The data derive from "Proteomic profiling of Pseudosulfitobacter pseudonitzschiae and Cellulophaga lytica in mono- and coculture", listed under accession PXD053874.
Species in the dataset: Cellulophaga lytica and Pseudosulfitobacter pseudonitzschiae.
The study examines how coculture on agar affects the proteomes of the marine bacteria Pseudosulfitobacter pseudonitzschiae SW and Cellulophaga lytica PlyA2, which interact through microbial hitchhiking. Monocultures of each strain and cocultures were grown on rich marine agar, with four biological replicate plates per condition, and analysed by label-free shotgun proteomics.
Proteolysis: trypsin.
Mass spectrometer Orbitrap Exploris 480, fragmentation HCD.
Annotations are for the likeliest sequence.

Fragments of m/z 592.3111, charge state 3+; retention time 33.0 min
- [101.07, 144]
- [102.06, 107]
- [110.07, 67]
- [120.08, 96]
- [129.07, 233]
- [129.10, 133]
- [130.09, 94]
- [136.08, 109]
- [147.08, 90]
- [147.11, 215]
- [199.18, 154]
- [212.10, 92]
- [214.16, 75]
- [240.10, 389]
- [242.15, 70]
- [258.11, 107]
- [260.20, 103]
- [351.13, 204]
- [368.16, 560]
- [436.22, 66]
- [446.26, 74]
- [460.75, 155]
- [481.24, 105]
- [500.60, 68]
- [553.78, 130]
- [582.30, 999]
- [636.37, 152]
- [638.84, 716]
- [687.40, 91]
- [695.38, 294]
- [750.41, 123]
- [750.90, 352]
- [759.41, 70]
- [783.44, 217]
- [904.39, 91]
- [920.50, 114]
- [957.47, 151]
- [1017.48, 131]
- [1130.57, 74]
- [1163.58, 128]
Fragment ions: imm. Q at 101.07, a1 at 102.06, imm. H at 110.07, imm. F at 120.08, int. AG at 129.07, y1-H2O at 129.10, y1-NH3 at 130.09, y1 at 147.11, int. QL-CO at 214.16, b2-H2O at 240.10, int. QL at 242.15, b2 at 258.11, y2 at 260.20, b3-H2O at 368.16, y8++ at 460.75, b4-H2O at 481.24, y10++ at 553.78, y11++ at 582.30, y6 at 636.37, y12++ at 638.84, y13++ at 695.38, y14-H2O++ at 750.41, y14-NH3++ at 750.90, y14++ at 759.41, y7 at 783.44, y8 at 920.50, y11 at 1163.58
Peptide call: EQQLLGGEHFTAGFLK, probability 99%
PTMs: none
Elemental formula: C81H123N21O24
Precursor error: +3.7 ppm
Bonds covered: 10 of 15
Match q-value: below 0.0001
Source protein: Peptidase M15B and M15C DD-carboxypeptidase VanY/endolysin (Celly_0615, F0RAQ7)
Location: 218-233
Observed mass: 1773.911 Da